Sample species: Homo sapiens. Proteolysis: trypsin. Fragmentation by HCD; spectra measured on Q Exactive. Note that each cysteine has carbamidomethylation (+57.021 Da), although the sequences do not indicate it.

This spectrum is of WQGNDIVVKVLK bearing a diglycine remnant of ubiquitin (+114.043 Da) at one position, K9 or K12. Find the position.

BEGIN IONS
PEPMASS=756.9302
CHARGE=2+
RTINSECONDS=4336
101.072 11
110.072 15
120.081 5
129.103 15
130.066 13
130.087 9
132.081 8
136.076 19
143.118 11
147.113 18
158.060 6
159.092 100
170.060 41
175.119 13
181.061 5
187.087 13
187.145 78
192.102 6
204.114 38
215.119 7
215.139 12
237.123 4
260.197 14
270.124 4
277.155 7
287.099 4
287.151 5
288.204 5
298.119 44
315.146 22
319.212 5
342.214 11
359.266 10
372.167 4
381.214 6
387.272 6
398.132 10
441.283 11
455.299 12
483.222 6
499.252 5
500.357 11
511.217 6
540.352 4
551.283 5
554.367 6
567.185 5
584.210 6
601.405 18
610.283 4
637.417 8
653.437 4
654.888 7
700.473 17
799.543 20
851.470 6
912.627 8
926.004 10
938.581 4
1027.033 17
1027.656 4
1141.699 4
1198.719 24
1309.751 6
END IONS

The position is K9, as in WQGNDIVVK(+114.04)VLK. y1 at 147.113, y2 at 260.197 and y3 at 359.266 can be explained by K9 but not by K12.

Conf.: 99%
Labelled peaks: imm. W at 159.092 | b2-NH3 at 298.119 | y10 at 1198.719 | b2 at 315.146 | y6 at 799.543 | y4 at 601.405 | y1 at 147.113 | y5 at 700.473 | y1-H2O at 129.103 | y2 at 260.197 | internal-K(+114.04)VL at 455.299 | internal-VK(+114.04) at 342.214 | imm. Q at 101.072 | internal-VVK(+114.04) at 441.283 | y3 at 359.266 | y1-NH3 at 130.087 | y7 at 912.627 | y11-H2O++ at 654.888 | b5-NH3 at 584.210 | y11-NH3 at 1309.751 | internal-IVVK(+114.04) at 554.367 | a2 at 287.151 | y8 at 1027.656 | b3 at 372.167 | internal-GND at 287.099 | internal-VVK(+114.04)V at 540.352 | y9 at 1141.699